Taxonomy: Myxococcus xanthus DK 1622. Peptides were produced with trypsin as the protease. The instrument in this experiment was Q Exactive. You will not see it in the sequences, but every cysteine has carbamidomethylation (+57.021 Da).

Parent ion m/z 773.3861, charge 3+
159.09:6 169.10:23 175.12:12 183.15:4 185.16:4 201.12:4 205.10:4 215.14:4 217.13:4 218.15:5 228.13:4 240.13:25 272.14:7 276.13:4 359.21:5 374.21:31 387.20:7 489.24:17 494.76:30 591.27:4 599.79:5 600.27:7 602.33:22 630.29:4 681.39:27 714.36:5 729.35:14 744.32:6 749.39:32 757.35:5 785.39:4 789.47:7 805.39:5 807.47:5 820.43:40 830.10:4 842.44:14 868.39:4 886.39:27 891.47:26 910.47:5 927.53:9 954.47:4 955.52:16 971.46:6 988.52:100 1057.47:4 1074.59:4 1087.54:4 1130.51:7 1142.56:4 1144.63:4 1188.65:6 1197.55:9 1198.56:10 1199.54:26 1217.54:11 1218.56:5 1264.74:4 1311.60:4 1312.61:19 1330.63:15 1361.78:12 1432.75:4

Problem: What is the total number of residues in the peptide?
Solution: A total of 23 residues.

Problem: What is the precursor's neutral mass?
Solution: 2317.136 Da, where the mass equals 3 times (m/z − 1.00728).

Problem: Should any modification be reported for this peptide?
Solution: None to report.

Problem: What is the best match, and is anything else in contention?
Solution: AASTTTSHEPFSLPAAFIDAGAR
Chance of being right: 0.99

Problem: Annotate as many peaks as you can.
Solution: 175.12 y1+ | 374.21 y4+ | 489.24 y5+ | 602.33 y6+ | 749.39 y7+ | 820.43 y8+ | 891.47 y9+ | 988.52 y10+ | 494.76 y10++ | 1432.75 y14+ | 757.35 b8+ | 886.39 b9+ | 1130.51 b11+ | 1217.54 b12+ | 1330.63 b13+ | 868.39 b9-H2O+ | 1199.54 b12-H2O+ | 600.27 b12-H2O++ | 1312.61 b13-H2O+ | 729.35 a8+ | 169.10 internal-PA | 201.12 internal-SL | 240.13 internal-PAA | 387.20 internal-PAAF